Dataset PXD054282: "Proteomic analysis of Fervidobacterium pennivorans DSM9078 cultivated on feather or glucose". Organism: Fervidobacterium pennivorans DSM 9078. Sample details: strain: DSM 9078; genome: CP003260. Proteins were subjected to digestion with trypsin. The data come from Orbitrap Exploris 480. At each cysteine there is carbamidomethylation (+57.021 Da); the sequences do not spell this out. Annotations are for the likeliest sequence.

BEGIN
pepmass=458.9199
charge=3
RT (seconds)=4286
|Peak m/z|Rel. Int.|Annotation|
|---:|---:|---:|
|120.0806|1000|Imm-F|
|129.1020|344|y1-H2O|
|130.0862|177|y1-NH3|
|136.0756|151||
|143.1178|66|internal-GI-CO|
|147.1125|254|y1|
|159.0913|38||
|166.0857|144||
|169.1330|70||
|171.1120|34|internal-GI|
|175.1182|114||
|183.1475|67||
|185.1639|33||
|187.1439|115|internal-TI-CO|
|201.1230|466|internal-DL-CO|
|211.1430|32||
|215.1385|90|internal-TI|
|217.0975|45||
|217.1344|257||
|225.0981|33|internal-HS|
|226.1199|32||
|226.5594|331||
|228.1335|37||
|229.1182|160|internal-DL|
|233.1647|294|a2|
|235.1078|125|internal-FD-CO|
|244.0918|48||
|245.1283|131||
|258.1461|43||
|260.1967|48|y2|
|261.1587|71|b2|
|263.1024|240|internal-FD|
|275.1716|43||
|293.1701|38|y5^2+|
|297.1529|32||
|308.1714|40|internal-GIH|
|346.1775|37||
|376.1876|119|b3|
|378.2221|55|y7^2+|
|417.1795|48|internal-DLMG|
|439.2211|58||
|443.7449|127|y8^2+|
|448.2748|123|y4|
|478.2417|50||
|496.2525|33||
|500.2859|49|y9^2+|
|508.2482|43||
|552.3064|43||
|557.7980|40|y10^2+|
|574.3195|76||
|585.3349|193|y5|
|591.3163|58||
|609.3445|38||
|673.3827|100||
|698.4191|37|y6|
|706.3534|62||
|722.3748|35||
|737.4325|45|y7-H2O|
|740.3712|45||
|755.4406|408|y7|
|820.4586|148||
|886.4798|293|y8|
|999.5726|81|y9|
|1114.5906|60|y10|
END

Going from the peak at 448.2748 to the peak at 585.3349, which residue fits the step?
A gap of 137.0601 fits histidine (H), residue mass 137.0589.

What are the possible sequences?
IFDLMGIHSTIK
ID confidence: 0.99